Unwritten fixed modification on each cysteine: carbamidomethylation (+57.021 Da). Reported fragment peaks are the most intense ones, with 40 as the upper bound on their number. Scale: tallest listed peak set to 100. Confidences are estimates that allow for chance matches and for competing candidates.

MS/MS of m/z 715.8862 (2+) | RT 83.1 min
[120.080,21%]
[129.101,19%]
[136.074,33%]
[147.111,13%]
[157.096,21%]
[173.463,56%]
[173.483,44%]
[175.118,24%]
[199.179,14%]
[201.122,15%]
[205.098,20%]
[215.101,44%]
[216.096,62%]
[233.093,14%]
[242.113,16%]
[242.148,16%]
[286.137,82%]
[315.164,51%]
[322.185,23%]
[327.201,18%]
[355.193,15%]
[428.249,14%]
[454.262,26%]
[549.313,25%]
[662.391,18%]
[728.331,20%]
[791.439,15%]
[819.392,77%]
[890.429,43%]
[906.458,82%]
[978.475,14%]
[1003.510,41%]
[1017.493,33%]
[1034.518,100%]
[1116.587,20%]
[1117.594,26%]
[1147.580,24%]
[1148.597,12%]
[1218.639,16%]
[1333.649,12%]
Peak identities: 175.118 -> y1; 322.185 -> y2; 819.392 -> y7; 890.429 -> y8; 1003.510 -> y9; 1116.587 -> y10; 216.096 -> b2; 315.164 -> b3; 428.249 -> b4; 327.201 -> int(NVL); 120.080 -> imm. F; 1117.594 -> y10 13C
Likeliest peptide: TNVLLAPLGDDFR [99%]
Modifications: none; Explained intensity: 34%; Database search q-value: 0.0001; Neutral mass: 1429.758 Da; Stretches of unproven order: T1-N2, P7-D11
Apparently also in the isolation window: VDALQDEINFLR, 2+, precursor 716.88. Ions: 215.101 -> b2; 286.137 -> b3; 549.313 -> y4; 662.391 -> y5; 791.439 -> y6; 906.458 -> y7; 1034.518 -> y8; 1218.639 -> y10

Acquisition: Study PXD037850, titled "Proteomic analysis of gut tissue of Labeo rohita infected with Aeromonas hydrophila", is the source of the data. The sample was prepared from Labeo rohita. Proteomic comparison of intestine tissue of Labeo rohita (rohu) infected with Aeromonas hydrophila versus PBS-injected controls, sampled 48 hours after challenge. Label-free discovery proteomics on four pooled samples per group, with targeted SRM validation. Sample details: material: intestine tissue; treatment: vehicle (PBS injection); time: 48 hours post infection. The protease used was trypsin. The instrument in this experiment was Orbitrap Fusion; ions were fragmented by HCD.